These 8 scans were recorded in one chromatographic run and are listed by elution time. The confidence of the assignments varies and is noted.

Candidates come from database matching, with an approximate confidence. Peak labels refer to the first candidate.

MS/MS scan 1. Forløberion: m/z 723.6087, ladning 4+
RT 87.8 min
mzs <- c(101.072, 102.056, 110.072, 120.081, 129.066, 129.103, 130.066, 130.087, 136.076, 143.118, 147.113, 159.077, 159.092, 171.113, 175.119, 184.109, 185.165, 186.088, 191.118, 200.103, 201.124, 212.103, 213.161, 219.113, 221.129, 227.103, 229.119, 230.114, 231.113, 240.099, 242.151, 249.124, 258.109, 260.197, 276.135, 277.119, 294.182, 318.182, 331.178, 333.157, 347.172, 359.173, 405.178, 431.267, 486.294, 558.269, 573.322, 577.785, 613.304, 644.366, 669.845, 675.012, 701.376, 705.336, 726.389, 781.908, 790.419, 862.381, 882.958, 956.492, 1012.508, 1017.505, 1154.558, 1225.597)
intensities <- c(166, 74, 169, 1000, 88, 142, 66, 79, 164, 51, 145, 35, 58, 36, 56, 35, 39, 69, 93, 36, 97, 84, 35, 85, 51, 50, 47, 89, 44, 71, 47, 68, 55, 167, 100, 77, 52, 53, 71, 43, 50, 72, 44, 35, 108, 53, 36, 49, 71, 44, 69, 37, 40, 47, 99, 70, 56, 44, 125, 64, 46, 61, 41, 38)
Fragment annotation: y1 +K 147.11 | y2 +I 260.20 | y4 +PE 486.29 | y5 +S 573.32 | y6 +A 644.37 | y9 +GH[Oxidation]Y 1017.51 | y10 +H 1154.56 | y10++ 577.79 | y11 +A 1225.60 | y11++ 613.30 | y12++ +L 669.85 | y13++ +L 726.39 | y14++ +Q 790.42 | y16++ +GQ 882.96 | y17++ +F 956.49 | b2 +AG 129.07 | b3 +T 230.11 | y1-H2O 129.10 | y1-NH3 130.09 | y14-NH3++ 781.91 | b3-H2O 212.10 | b4-H2O 359.17 | b6-H2O 558.27 | b7-H2O 705.34 | a2 101.07 | int. GT 159.08 | int. GQ 186.09 | int. AF-CO 191.12 | int. QA 200.10 | int. AF 219.11 | int. TF-CO 221.13 | int. PE 227.10 | int. TF-H2O 231.11 | int. EQ-H2O 240.10 | int. QL 242.15 | int. TF 249.12 | int. EQ 258.11 | int. FQ 276.14 | int. FE 277.12 | int. QFG 333.16 | int. FQA 347.17 | int. FEQ 405.18 | immonium E 102.06 | immonium H 110.07 | immonium F 120.08 | immonium Y 136.08
Peptide candidates: {"AGTFQAFEQFGQQLLAHGH[Oxidation]YASPEIK": "70%"}

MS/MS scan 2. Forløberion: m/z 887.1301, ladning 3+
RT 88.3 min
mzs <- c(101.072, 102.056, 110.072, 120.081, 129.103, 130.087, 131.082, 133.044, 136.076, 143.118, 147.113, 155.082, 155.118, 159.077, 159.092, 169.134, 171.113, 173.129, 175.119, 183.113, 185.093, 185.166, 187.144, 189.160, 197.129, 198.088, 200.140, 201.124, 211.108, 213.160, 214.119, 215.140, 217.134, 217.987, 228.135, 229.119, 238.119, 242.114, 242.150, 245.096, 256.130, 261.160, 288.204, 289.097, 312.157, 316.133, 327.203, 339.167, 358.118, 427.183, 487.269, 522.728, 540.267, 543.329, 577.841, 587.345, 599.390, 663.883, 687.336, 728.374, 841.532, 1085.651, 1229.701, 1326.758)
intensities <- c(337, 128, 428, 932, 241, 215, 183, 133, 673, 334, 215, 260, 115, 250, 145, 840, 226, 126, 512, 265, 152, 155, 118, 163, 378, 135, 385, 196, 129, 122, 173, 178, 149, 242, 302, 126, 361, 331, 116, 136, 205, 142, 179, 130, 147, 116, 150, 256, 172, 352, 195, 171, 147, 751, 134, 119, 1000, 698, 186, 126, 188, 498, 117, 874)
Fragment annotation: y1 +R 175.12 | y2 +L 288.20 | y5 +PLT 599.39 | y6 +K[GG] 841.53 | y8 +PF 1085.65 | y8++ 543.33 | y10 +GS 1229.70 | y11 +P 1326.76 | y11++ 663.88 | b2 +AS 159.08 | b3 +P 256.13 | y9-H2O++ 577.84 | b3-H2O 238.12 | a2 131.08 | a3 228.14 | int. PG 155.08 | int. PV-CO 169.13 | int. SL-CO 173.13 | int. SL-H2O 183.11 | int. SP 185.09 | int. LT-CO 187.14 | int. PV 197.13 | int. SL 201.12 | int. VN 214.12 | int. LT 215.14 | int. DI 229.12 | int. PGS 242.11 | int. IF 261.16 | int. C[Carbamidomethyl]Q 289.10 | int. PGSP 339.17 | int. PFK[GG] 487.27 | int. PGSPFK[GG] 728.37 | immonium Q 101.07 | immonium F 120.08 | immonium C(cam) 133.04
Peptide candidates: {"ASPVNDIFC[Carbamidomethyl]QSLPGSPFK[GG]PLTLR isolated at M+1": "85%"}
Chemical formula: C119H188N32O35S | Matched intensity: 66% | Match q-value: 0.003 | Stretches of unproven order: A1-S2, V4-L12, G14-S15, P16-F17, P19-T21

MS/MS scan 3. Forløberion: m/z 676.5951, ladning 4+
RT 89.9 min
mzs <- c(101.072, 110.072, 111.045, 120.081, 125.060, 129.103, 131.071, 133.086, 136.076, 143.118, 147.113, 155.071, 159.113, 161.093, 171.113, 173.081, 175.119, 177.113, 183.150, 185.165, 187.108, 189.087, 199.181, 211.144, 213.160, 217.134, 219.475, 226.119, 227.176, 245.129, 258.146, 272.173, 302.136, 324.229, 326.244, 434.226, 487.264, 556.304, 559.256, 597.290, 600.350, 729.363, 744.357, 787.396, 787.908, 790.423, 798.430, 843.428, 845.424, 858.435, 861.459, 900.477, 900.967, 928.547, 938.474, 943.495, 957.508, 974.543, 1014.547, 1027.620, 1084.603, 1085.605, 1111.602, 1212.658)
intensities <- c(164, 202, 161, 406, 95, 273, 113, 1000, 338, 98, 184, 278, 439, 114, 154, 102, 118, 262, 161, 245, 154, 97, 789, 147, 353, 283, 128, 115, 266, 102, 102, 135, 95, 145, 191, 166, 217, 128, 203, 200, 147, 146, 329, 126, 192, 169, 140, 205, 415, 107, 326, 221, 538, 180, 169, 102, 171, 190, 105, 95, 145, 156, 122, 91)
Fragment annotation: y1 +R 175.12 | y2 +P 272.17 | y4 +NT 487.26 | y5 +I 600.35 | y6 +W[Trp->Kynurenin] 790.42 | y7 +A 861.46 | y8 +L 974.54 | y9 +H 1111.60 | y9++ 556.30 | y10 +T 1212.66 | y13++ +SQF 787.91 | y14++ +D 845.42 | y16++ +SV 938.47 | b2 +LG 171.11 | b5 +C[Carbamidomethyl]EV 559.26 | b7 +LG 729.36 | y8-NH3 957.51 | a2 143.12 | int. SVD 302.14 | immonium Q 101.07 | immonium H 110.07 | immonium F 120.08
Peptide candidates: {"LGC[Carbamidomethyl]EVLGVSVDSQFTHLAW[Trp->Kynurenin]INTPR": "90%"}
Chemical formula: C119H187N33O37S | Mass error: +1.0 ppm | Matched intensity: 30% | Stretches of unproven order: L1-G2, C3-V5, L6-G7, S9-V10, S12-F14, N21-T22

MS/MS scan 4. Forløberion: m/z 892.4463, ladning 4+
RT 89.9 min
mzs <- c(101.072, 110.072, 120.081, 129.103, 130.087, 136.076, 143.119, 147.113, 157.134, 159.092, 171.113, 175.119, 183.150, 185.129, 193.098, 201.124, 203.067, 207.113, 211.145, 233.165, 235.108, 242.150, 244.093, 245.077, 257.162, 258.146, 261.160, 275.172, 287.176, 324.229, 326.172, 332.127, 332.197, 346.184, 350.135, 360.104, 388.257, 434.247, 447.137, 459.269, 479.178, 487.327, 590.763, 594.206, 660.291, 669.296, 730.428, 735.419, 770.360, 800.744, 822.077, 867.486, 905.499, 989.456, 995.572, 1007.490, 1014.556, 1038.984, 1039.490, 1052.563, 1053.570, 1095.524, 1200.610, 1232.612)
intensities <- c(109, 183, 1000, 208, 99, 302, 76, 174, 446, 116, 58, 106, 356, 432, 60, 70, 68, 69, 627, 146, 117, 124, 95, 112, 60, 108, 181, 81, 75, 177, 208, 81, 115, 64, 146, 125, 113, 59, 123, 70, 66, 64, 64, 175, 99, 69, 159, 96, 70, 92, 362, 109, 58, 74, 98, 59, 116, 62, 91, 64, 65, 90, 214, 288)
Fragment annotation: y1 +K 147.11 | y2 +Q 275.17 | y3 +L 388.26 | y4 +V 487.33 | y6 +GW 730.43 | y7 +H 867.49 | y7++ 434.25 | y8 +F 1014.56 | y22++ 1232.61 | y22+++ 822.08 | b2 +AI 185.13 | b3 +F 332.20 | y1-H2O 129.10 | y1-NH3 130.09 | y2-H2O 257.16 | y2-NH3 258.15 | y22-CH4SO++ 1200.61 | a2 157.13 | int. PL-CO 183.15 | int. TV 201.12 | int. SD 203.07 | int. FS-CO 207.11 | int. PL 211.15 | int. IF-CO 233.17 | int. FS 235.11 | int. LQ 242.15 | int. NE 244.09 | int. DE 245.08 | int. IF 261.16 | int. PLL 324.23 | int. DPL 326.17 | int. FSD-H2O 332.13 | int. FSD 350.14 | int. DED 360.10 | int. SDED 447.14 | int. FSDE 479.18 | immonium Q 101.07 | immonium H 110.07 | immonium F 120.08 | immonium W 159.09
Peptide candidates: {"AIFSDEDPLLPPAM[Oxidation]GEHTVNESAIFHGWVLQK isolated at M+2": "85%"}
Chemical formula: C162H242N40O49S | Matched intensity: 78% | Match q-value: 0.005 | Stretches of unproven order: A1-I2, S4-L10, P11-I24, G27-W28

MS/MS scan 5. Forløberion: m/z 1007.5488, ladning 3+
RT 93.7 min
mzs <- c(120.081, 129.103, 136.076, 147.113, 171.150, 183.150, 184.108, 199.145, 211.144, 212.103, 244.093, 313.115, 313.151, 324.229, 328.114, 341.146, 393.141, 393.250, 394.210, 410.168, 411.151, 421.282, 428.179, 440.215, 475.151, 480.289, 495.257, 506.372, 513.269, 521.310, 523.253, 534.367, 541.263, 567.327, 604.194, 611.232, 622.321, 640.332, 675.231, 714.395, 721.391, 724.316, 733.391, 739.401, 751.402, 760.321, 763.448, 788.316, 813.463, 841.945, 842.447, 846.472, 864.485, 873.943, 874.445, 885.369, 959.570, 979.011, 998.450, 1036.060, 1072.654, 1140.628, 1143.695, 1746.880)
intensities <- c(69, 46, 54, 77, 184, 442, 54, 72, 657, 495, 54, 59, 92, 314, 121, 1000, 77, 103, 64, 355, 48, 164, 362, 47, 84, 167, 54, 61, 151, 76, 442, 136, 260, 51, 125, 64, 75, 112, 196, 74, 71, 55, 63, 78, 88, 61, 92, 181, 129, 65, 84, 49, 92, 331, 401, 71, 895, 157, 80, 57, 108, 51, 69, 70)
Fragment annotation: y1 +K 147.11 | y3 +FV 393.25 | y4 +Q 521.31 | y5 +K[GG] 763.45 | y7 +PV 959.57 | y7++ 480.29 | y8 +I 1072.65 | y9 +A 1143.70 | y14++ 873.94 | y16++ +PI 979.01 | y19++ +PII 1140.63 | b2 +VV 199.15 | b7 739.40 | y1-H2O 129.10 | y14-CH4SO++ 841.95 | b7-H2O 721.39 | a2 171.15 | int. IPI 324.23 | int. PDD 328.11 | int. PNE 341.15 | int. PIIP 421.28 | int. PNES 428.18 | int. VPNE 440.22 | int. PDDM[Oxidation] 475.15 | int. PIIPI 534.37 | int. PNESI 541.26 | int. PVK[GG]Q 567.33 | int. PDDM[Oxidation]E 604.19 | int. PDDM[Oxidation]EA 675.23 | int. PVK[GG]QF 714.40 | int. PVK[GG]QFV 813.46 | immonium F 120.08 | y14-CH4SO++ isotope 842.45 | y14++ isotope 874.45
Peptide candidates: {"VVPNESIPIIPIPDDM[Oxidation]EAIPVK[GG]QFVK isolated at M+2": "90%"}
Chemical formula: C138H224N32O41S | Matched intensity: 59% | Stretches of unproven order: P3-I7, P8-I10, P11-I12, P13-E17, P20-V21, F24-V25

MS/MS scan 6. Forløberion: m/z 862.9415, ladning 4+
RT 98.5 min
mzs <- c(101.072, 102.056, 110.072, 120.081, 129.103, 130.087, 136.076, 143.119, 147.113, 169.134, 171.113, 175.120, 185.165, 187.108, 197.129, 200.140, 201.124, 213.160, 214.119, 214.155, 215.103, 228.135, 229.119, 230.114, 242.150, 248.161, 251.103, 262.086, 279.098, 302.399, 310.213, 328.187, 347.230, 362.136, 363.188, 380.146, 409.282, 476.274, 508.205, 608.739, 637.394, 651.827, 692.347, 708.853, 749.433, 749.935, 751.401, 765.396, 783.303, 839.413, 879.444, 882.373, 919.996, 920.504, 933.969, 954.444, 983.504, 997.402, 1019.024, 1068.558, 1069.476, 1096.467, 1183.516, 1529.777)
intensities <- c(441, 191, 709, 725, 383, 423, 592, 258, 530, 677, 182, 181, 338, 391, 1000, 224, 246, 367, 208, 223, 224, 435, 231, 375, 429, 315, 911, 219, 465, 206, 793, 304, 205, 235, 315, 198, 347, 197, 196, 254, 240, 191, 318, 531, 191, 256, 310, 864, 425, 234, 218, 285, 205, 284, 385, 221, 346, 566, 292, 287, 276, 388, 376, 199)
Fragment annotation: y1 +K 147.11 | y2 +T 248.16 | y3 +V 347.23 | y4 +E 476.27 | y6 +SE 692.35 | y7 +F 839.41 | y8 +D 954.44 | y9 +D 1069.48 | y10 +N 1183.52 | b10++ 651.83 | b11++ +N 708.85 | b12 +I 1529.78 | b12++ 765.40 | b15++ +PVL 920.00 | y1-H2O 129.10 | y1-NH3 130.09 | b3-H2O++ 214.12 | int. IPV 310.21 | int. VLD 328.19 | int. PVLV 409.28 | int. PVLVLD 637.39 | immonium E 102.06 | immonium H 110.07 | immonium F 120.08 | b15++ isotope 920.50
Peptide candidates: {"TTK[GG]LHFEALM[Oxidation]NIPVLVLDVNDDFSEEVTK isolated at M+1": "90%"}
Chemical formula: C153H243N37O51S | Matched intensity: 40% | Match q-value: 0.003 | Stretches of unproven order: T1-M10, P13-L15, V16-V19, S24-E25

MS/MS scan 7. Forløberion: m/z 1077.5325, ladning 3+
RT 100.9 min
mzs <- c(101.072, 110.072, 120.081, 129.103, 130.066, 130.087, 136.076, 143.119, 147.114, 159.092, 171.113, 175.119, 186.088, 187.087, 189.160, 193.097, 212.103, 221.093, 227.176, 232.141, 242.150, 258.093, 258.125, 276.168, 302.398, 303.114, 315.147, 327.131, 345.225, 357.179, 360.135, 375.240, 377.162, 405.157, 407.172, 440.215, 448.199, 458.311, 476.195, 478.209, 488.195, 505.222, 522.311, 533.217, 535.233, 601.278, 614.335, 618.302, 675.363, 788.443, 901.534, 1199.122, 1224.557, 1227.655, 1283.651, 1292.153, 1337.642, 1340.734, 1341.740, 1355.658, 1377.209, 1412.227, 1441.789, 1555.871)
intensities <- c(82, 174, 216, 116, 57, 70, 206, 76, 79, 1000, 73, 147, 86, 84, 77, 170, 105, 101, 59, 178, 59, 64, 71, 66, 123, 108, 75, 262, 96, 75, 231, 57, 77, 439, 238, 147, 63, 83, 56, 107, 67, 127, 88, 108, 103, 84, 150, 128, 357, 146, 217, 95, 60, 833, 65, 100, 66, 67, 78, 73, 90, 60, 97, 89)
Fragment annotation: y1 +R 175.12 | y2 +G 232.14 | y3 +I 345.23 | y4 +I 458.31 | y6 +GC[Carbamidomethyl] 675.36 | y7 +I 788.44 | y8 +L 901.53 | y11 +PND 1227.66 | y11++ 614.34 | y12 +I 1340.73 | y13 +T 1441.79 | y22++ 1199.12 | y24++ +DA 1292.15 | y26++ +GL 1377.21 | b2 +GY 221.09 | b3 +W 407.17 | b4 +A 478.21 | b5 +G 535.23 | a2 193.10 | int. GL-CO 143.12 | int. GL 171.11 | int. PN 212.10 | int. LI 227.18 | int. AGL 242.15 | int. WA 258.13 | int. WAG 315.15 | int. PND 327.13 | int. AGLD 357.18 | int. IPND 440.22 | immonium H 110.07 | immonium Y 136.08 | immonium W 159.09 | y12 isotope 1341.74
Peptide candidates: {"GYWAGLDASAQ[Deamidated]TTSHELTIPNDLIGC[Carbamidomethyl]IIGR": "80%"}

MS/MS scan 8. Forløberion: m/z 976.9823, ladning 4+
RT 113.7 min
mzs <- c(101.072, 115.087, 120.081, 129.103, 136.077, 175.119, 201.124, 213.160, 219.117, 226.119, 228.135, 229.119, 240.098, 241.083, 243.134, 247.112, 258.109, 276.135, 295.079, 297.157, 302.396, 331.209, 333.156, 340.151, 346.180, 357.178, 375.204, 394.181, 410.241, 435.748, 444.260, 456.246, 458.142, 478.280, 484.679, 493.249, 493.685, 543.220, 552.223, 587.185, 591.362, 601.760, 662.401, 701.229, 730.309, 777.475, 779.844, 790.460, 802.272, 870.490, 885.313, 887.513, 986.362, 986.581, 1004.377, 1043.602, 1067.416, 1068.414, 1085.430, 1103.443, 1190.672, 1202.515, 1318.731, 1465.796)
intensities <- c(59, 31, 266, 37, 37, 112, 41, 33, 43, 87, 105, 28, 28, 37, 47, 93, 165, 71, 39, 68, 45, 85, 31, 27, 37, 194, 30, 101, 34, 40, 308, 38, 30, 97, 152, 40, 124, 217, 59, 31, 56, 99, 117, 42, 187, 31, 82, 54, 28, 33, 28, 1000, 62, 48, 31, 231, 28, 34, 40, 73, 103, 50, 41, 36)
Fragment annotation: y1 +R 175.12 | y3 +GV 331.21 | y4 +F 478.28 | y5 +L 591.36 | y6 +A 662.40 | y7 +Q 790.46 | y8 +P 887.51 | y8++ 444.26 | y9 +V 986.58 | y10 +G 1043.60 | y11 +F 1190.67 | y12 +Q 1318.73 | y13 +F 1465.80 | b2 +M[Dioxidation]M 295.08 | b3 +Y 458.14 | b4 +E 587.19 | b5 +N 701.23 | b6 +T 802.27 | b8 +TT 1004.38 | b9 +V 1103.44 | b10 +V 1202.52 | y8-NH3 870.49 | y8-NH3++ 435.75 | b7-H2O 885.31 | b8-H2O 986.36 | b9-H2O 1085.43 | int. TV 201.12 | int. VI 213.16 | int. VM[Oxidation]-CO 219.12 | int. PQ 226.12 | int. VQ 228.14 | int. EV 229.12 | int. QE-H2O 240.10 | int. IE 243.13 | int. VM[Oxidation] 247.11 | int. QE 258.11 | int. FQ 276.14 | int. PQA 297.16 | int. QFG 333.16 | int. VM[Oxidation]V 346.18 | int. VQE 357.18 | int. VFQ 375.20 | int. FVM[Oxidation] 394.18 | int. PQAL 410.24 | int. VVQE 456.25 | int. FVM[Oxidation]V 493.25 | immonium Q 101.07 | immonium F 120.08 | immonium Y 136.08
Peptide candidates: {"M[Dioxidation]MYENTTTVVQEVIEFFVM[Oxidation]VFQFGVPQALFGVR": "55%", "MM[Dioxidation]YENTTTVVQEVIEFFVM[Oxidation]VFQFGVPQALFGVR": "30%"}
Same sequence; the site is what is uncertain.

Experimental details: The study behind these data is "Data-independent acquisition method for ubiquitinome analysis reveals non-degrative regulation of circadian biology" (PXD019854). This sample is of Homo sapiens origin. Recorded for this sample: strain: U2OS; material: cells; treatment: MG132 (proteasome inhibitor); dose: 10 µM; time: 4 h; medium: DMEM with 10% fetal bovine serum; extract: diGly (K-ε-GG) antibody enrichment; fraction: pool P1. Protease used: trypsin. Setup: Q Exactive, HCD.